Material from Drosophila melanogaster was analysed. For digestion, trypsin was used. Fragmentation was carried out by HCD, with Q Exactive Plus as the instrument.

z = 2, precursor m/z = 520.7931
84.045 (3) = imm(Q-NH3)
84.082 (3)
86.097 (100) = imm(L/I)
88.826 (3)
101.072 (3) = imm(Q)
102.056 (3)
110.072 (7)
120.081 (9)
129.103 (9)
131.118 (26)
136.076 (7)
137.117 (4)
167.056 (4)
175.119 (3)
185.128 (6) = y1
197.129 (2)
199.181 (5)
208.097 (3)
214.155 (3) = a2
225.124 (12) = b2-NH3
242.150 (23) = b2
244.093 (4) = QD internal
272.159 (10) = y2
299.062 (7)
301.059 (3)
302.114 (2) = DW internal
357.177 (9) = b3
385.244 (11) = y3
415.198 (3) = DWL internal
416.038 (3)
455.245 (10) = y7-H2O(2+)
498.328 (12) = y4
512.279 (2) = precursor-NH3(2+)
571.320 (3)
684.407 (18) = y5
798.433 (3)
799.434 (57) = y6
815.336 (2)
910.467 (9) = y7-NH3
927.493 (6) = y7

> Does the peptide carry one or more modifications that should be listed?
Yes, the peptide has a heavy SILAC label on R8.

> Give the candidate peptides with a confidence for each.
LQDWLISR[Label:13C(6)15N(4)] (almost certain, 99%)